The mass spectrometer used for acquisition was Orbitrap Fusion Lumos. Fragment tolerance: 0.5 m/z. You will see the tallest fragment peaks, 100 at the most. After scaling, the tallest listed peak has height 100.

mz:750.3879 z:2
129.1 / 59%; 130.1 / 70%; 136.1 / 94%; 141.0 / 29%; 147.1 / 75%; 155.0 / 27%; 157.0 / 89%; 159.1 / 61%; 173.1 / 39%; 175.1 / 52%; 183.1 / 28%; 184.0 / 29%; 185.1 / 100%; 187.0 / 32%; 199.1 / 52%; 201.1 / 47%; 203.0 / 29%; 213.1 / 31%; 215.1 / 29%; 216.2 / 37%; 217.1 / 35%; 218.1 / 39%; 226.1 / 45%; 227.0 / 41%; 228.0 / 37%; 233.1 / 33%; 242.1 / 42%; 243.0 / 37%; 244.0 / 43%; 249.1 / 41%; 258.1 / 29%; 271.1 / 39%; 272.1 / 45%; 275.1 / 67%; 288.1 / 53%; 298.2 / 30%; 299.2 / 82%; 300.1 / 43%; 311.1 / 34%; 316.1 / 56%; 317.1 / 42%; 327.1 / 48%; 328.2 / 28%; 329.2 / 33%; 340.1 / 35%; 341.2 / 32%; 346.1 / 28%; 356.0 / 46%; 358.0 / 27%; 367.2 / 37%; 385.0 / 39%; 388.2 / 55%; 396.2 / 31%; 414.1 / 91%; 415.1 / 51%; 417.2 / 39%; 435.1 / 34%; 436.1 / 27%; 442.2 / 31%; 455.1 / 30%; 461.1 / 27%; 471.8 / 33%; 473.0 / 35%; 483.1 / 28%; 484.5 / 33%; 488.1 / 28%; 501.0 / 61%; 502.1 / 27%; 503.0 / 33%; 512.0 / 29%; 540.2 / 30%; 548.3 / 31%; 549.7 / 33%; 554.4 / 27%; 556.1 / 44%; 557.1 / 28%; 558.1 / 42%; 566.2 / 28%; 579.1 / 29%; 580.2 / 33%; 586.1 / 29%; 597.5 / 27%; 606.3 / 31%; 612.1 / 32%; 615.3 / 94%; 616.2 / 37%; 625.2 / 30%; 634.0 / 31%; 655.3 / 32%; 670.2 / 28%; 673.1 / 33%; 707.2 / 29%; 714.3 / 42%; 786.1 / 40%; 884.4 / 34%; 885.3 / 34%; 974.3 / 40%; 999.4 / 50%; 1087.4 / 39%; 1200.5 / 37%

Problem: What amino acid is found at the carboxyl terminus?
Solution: Lysine, K.

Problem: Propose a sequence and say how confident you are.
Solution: RDLDDVY(+79.97)AVILK
Match confidence: strong
Not ruled out: -

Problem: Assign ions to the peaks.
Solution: a1 or y1-H2O (129.1), y1 (147.1), a2 (244.0), b2 (272.1), b3-H2O (367.2), b3 (385.0), b4-NH3 (483.1), b5 (615.3), b5 13C (616.2), b6 (714.3), y6 (786.1)

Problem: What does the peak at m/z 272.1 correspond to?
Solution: The peak at m/z 272.1 comes from b2, that is, the first 2 residues (RD), charge 1+.

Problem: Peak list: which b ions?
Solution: b2, b3, b5 and b6.